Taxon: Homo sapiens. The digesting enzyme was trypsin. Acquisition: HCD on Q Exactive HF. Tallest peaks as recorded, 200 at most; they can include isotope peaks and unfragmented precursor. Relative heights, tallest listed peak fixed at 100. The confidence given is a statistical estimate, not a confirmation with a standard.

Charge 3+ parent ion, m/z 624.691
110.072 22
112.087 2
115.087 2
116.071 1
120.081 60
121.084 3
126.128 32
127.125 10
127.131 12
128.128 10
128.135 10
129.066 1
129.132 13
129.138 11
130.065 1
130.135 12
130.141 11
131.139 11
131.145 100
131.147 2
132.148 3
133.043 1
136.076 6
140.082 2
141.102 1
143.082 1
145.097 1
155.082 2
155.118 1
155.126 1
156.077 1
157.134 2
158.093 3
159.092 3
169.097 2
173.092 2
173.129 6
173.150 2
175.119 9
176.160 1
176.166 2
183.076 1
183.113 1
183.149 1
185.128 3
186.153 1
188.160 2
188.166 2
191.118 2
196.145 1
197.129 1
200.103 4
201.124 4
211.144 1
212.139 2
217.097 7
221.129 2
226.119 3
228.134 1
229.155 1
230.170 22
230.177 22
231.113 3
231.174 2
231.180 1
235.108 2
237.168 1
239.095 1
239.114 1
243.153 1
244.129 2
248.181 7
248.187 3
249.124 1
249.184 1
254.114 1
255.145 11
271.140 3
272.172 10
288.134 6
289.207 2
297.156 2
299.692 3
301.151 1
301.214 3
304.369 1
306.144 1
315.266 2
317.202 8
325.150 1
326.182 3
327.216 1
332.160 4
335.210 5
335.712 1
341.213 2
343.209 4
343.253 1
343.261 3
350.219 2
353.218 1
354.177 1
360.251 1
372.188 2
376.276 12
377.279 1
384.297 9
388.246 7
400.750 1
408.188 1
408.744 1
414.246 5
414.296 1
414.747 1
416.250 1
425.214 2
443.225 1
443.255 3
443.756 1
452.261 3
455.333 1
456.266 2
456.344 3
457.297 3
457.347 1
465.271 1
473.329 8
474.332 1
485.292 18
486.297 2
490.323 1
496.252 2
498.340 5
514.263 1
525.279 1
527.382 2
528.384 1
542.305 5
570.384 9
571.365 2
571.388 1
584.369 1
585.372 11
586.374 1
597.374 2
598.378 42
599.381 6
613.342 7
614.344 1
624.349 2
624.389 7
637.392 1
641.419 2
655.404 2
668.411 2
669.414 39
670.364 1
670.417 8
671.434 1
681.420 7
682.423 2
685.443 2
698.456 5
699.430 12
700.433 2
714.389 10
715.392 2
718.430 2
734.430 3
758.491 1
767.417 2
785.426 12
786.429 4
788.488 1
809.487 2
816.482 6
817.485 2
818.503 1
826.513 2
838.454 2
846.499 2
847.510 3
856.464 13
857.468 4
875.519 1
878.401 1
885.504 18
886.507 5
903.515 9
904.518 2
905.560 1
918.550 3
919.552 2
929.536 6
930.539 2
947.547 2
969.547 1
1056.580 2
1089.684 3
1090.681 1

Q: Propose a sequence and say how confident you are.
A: (tmt)-SPALAFSLAATAQAAPR
Match confidence: secure, 99%

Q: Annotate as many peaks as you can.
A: 112.087 = imm. R-NH3, 115.087 = internal AA-CO, 120.081 = imm. F, 121.084 = imm. F M+1, 126.128 = tag reporter, 127.125 = tag reporter, 127.131 = tag reporter, 128.128 = tag reporter, 128.135 = tag reporter, 129.132 = tag reporter, 129.138 = tag reporter, 130.135 = tag reporter, 130.141 = tag reporter, 131.139 = tag reporter, 131.145 = tag reporter, 131.147 = tag reporter, 132.148 = tag reporter M+1, 141.102 = internal PA-CO, 143.082 = internal AA, 145.097 = internal AT-CO, 155.082 = internal AT-H2O, 157.134 = internal AL-CO, 158.093 = y1-NH3, 169.097 = internal PA, 173.092 = internal AT, 173.129 = internal SL-CO, 175.119 = y1, 183.113 = internal SL-H2O, 185.128 = internal AL, 200.103 = internal AQ, 201.124 = internal SL, 217.097 = internal FS-H2O, 226.119 = internal AAT-H2O, 230.170 = tag ion, 231.174 = tag ion M+1, 235.108 = internal FS, 244.129 = internal AAT, 255.145 = y2-NH3, 271.140 = internal AQA, 272.172 = y2, 288.134 = internal AFS-H2O, 289.207 = a1, 301.151 = internal TAQ, 306.144 = internal AFS, 317.202 = b1, 326.182 = y3-NH3, 343.209 = y3, 353.218 = internal PALA, 372.188 = internal ATAQ, 414.246 = y4, 457.297 = a3, 485.292 = b3, 486.297 = b3 M+1, 525.279 = y5-NH3, 542.305 = y5, 570.384 = a4, 571.388 = a4 M+1, 598.378 = b4, 599.381 = b4 M+1, 613.342 = y6, 614.344 = y6 M+1, 641.419 = a5, 669.414 = b5, 670.417 = b5 M+1, 714.389 = y7, 715.392 = y7 M+1, 767.417 = y8-H2O, 785.426 = y8, 786.429 = y8 M+1, 788.488 = a6, 816.482 = b6, 817.485 = b6 M+1, 838.454 = y9-H2O, 856.464 = y9, 857.468 = y9 M+1, 875.519 = a7, 885.504 = b7-H2O, 886.507 = b7-H2O M+1, 903.515 = b7, 904.518 = b7 M+1, 969.547 = y10, 1056.580 = y11

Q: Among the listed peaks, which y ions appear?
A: y1, y2, y3, y4, y5, y6, y7, y8, y9, y10 and y11.

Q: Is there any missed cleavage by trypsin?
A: Zero missed sites.

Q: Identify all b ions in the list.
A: b1, b3, b4, b5, b6 and b7.

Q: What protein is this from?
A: KH domain-containing RNA-binding protein QKI (QKI, Q96PU8), residues 211 to 227.